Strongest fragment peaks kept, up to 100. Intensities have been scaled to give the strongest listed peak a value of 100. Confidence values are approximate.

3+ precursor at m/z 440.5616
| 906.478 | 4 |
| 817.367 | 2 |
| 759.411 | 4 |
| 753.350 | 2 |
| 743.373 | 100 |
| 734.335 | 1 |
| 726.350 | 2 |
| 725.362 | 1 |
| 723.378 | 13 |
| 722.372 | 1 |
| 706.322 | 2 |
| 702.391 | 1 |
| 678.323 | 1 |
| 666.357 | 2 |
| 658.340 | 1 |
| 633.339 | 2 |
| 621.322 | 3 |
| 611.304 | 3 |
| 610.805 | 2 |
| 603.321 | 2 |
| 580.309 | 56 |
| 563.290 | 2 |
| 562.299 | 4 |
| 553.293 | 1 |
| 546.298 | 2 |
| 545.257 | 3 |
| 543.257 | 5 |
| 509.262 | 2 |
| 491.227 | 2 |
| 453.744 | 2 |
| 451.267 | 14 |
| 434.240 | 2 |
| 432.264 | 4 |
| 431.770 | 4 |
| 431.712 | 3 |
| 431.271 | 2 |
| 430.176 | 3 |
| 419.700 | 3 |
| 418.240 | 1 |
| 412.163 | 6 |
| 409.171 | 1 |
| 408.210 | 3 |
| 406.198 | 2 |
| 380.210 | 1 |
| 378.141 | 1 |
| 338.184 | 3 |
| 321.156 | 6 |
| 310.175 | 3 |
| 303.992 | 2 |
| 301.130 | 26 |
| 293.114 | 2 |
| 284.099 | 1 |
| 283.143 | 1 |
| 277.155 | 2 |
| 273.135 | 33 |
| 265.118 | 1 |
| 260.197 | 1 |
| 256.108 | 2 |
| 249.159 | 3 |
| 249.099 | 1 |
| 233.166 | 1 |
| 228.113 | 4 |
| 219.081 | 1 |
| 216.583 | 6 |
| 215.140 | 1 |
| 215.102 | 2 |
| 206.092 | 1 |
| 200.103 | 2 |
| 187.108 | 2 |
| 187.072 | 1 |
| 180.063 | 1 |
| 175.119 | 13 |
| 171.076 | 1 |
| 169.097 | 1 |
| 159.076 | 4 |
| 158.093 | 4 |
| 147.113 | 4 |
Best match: VDAQFGGVDQRK [strong]
Chemical formula: C56H90N18O19
Intensity explained: 9%
Backbone bonds with an ion: 8 of 11
Observed mass: 1318.663 Da
Residues the ladder does not order: A3-Q4, G7-V8, Q10-R11
Marked peaks: [(543.257, "b5-H2O"), (147.113, "y1"), (759.411, "y7"), (906.478, "y8"), (611.304, "y11++ isotope"), (610.805, "y11++"), (453.744, "y8++"), (215.102, "b2"), (431.271, "y3"), (187.108, "a2"), (546.298, "y4"), (509.262, "y9-NH3++"), (553.293, "y10++"), (380.210, "y7++"), (702.391, "y6")]

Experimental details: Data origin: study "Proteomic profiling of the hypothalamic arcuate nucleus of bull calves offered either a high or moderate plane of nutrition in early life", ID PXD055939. Organism: Bos taurus. Sample conditions: material: hypothalamic arcuate nucleus. Proteolytic enzyme: trypsin. These are HCD spectra acquired on Q Exactive HF.